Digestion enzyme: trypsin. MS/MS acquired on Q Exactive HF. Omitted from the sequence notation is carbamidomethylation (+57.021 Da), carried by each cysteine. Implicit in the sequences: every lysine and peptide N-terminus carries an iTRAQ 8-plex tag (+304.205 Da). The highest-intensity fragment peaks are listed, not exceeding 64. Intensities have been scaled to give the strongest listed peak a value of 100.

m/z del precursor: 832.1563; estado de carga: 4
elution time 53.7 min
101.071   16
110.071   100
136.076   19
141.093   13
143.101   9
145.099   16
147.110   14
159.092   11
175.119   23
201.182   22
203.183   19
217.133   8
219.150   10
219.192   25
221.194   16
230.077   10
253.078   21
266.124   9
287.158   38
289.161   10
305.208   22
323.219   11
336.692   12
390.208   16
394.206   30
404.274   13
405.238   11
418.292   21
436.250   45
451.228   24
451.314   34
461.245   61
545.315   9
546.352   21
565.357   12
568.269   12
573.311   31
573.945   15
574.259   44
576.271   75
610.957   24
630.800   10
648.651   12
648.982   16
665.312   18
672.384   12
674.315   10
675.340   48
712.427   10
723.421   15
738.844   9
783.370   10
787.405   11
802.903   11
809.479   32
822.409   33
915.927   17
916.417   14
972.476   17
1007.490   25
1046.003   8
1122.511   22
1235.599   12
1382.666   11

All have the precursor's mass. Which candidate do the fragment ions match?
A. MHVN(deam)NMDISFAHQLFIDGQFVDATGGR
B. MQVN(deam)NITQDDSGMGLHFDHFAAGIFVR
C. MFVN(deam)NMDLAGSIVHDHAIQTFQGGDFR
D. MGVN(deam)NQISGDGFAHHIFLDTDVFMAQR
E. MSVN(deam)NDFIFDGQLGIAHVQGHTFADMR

MHVN(deam)NMDISFAHQLFIDGQFVDATGGR (A). b and y ion matches: 29 for A, 2 for B, 2 for C, 2 for D and 4 for E.

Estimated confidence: very strong
What each peak is: 175.119: y1 | 289.161: y3 | 390.208: y4 | 461.245: y5 | 576.271: y6 | 675.340: y7 | 822.409: y8 | 1007.490: y10 | 1122.511: y11 | 1235.599: y12 | 1382.666: y13 | 436.250: b1 | 573.311: b2 | 287.158: b2 2+ | 672.384: b3 | 336.692: b3 2+ | 787.405: b4 | 394.206: b4 2+ | 451.228: b5 2+ | 574.259: b7 2+ | 630.800: b8 2+ | 674.315: b9 2+ | 783.370: b11 2+ | 568.269: b12 3+ | 915.927: b13 2+ | 610.957: b13 3+ | 972.476: b14 2+ | 648.651: b14 3+ | 1046.003: b15 2+ | 665.312: b9-H2O 2+ | 738.844: b10-H2O 2+ | 545.315: a2 | 230.077: int N(deam)N | 266.124: int HQ | 101.071: imm Q | 110.071: imm H | 648.982: b14 3+ M+1